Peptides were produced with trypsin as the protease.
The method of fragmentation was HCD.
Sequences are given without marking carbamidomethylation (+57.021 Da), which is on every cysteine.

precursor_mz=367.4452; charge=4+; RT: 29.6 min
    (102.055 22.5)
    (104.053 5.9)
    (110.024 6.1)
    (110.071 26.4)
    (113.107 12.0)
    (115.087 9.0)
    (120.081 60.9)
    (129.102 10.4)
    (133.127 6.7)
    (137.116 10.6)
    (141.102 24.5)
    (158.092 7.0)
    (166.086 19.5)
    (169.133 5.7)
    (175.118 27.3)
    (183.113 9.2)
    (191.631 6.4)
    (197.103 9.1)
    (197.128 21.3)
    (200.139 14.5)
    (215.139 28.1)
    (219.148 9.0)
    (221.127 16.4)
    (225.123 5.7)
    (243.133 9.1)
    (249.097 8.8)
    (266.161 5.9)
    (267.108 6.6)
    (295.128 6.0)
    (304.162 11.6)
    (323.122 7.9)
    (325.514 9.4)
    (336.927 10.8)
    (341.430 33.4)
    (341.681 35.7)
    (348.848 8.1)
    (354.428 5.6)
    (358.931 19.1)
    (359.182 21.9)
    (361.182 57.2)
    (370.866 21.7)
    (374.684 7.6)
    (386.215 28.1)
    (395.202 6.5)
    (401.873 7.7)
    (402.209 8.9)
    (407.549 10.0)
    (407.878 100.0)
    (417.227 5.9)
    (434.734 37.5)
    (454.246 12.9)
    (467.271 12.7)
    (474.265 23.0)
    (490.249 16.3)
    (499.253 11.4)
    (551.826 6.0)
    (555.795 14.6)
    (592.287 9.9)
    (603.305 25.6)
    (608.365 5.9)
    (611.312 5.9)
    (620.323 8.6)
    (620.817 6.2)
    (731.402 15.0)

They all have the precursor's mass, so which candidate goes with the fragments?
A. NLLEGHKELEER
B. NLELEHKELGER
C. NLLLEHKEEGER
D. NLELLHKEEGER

B, that is, NLELEHKELGER.

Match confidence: 99%
Peak assignments: [(102.055, "immonium E"), (110.071, "immonium H"), (158.092, "y1-17"), (175.118, "y1"), (200.139, "a2"), (304.162, "y2"), (361.182, "y3"), (370.866, "y9(3+)"), (395.202, "EHK internal"), (434.734, "y7(2+)"), (474.265, "y4"), (490.249, "y8-18(2+)"), (499.253, "y8(2+)"), (555.795, "y9(2+)"), (603.305, "y5"), (611.312, "y10-18(2+)"), (620.323, "y10(2+)"), (731.402, "y6")]